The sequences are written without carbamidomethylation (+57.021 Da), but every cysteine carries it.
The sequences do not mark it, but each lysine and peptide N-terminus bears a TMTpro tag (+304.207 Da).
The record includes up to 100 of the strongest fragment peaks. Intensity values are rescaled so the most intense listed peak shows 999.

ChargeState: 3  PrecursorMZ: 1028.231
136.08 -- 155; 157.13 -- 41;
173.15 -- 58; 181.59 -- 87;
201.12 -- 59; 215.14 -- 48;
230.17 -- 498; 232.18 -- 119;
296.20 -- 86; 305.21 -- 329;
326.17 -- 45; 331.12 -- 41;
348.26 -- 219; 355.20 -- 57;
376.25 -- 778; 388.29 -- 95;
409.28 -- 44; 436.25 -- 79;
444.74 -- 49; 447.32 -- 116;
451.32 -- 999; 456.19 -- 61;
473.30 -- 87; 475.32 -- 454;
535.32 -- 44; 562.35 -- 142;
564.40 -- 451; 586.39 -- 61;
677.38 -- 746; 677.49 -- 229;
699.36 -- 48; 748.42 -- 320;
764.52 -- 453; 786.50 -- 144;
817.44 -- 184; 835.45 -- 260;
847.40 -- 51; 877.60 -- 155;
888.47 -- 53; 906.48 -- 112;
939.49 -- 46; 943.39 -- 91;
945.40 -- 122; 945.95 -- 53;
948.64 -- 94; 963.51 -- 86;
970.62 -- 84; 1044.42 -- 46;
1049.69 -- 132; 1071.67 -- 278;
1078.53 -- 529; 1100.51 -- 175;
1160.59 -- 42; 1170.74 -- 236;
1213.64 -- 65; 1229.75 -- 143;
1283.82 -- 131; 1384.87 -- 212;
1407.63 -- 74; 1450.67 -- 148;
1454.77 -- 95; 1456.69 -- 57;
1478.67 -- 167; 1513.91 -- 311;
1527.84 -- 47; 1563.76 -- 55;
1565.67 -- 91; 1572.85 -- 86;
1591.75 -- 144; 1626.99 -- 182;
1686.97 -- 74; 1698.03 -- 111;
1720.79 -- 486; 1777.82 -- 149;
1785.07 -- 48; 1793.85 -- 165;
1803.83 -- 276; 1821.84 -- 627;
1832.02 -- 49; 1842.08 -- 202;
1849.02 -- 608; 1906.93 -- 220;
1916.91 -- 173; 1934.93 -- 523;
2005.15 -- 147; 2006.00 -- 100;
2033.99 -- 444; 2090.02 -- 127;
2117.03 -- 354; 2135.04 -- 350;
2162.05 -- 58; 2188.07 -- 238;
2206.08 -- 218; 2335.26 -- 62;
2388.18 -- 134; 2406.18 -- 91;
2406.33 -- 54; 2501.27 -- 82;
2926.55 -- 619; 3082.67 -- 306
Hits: {"AVSDASAGDYGSAIETLVTAISLIK plus a sodium ion in place of a proton (+21.982 Da), site not determined": "90%"}
From protein: Cleavage and polyadenylation specificity factor subunit 6 (Cpsf6, Q6NVF9); Position in protein: 432-456; Measured neutral mass: 3081.671 Da
Peak assignments: y1 451.32, y2 564.40, y3 677.49, y4 764.52, y5 877.60, y6 948.64, y7 1049.69, y11 1513.91, y12 1626.99, y13 1698.03, y14 1785.07, y15 1842.08, y16 2005.15, y20 2335.26, b1 376.25, b2 475.32, b3 562.35, b4 677.38, b5 748.42, b6 835.45, b7 906.48, b8 963.51, b9 1078.53, b13 1456.69, b15 1720.79, b16 1821.84, b17 1934.93, b18 2033.99, b19 2135.04, b20 2206.08, b22 2406.18, b6-H2O 817.44, b7-H2O 888.47, b16-H2O 1803.83, b17-H2O 1916.91, b19-H2O 2117.03, b20-H2O 2188.07, b22-H2O 2388.18, b23-H2O 2501.27, a1 348.26, a2 447.32, a16 1793.85, a17 1906.93, a18 2006.00, precursor 3082.67, int(VT) 201.12, int(TL) 215.14, int(SAGD) 331.12, imm(Y) 136.08, cleaved tag 305.21

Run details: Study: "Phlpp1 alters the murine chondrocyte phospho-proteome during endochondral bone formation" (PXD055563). This one is from Mus musculus. Recorded for this sample: material: chondrocytes; extract: total protein (unenriched); fraction: 07. Peptides were generated by digestion with trypsin. The data come from Orbitrap Fusion Lumos.